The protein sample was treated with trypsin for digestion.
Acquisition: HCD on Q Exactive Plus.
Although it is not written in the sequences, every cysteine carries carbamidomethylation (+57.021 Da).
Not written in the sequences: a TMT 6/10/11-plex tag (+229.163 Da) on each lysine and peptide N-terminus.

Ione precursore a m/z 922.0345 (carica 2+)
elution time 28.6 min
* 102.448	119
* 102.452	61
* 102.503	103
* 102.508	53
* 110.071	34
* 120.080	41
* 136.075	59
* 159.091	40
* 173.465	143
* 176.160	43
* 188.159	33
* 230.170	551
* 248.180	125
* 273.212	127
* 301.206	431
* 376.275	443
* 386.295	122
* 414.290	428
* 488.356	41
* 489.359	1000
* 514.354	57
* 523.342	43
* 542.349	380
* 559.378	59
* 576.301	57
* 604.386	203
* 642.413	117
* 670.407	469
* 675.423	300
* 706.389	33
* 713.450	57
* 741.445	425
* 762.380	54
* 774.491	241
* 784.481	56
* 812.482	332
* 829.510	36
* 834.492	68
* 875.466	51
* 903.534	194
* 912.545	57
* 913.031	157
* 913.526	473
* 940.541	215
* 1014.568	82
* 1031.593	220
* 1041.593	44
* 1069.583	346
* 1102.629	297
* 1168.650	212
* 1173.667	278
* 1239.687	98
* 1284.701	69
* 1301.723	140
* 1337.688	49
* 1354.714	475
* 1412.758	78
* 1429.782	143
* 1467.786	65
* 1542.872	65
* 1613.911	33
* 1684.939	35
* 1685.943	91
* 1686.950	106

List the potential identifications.
AIQQAAQEVADLK [99%]

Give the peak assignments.
489.359 = y2, 230.170 = whole tag, 1354.714 = b11, 913.526 = precursor-NH3²⁺, 670.407 = b4, 376.275 = y1, 301.206 = b1, 414.290 = b2, 741.445 = b5, 542.349 = b3, 1069.583 = b8, 812.482 = b6, 675.423 = y4, 1102.629 = y8, 1173.667 = y9, 774.491 = y5, 1031.593 = y7, 940.541 = b7, 1168.650 = b9, 604.386 = y3, 903.534 = y6, 913.031 = precursor-H2O²⁺, 1429.782 = y11, 1301.723 = y10, 273.212 = a1, 386.295 = a2, 642.413 = a4, 1239.687 = b10, 1014.568 = y7-NH3, 1412.758 = y11-NH3, 1284.701 = y10-NH3, 1467.786 = b12, 1542.872 = y12, 514.354 = a3, 713.450 = a5, 912.545 = a7, 1337.688 = b11-NH3, 1041.593 = a8, 706.389 = y11-H2O²⁺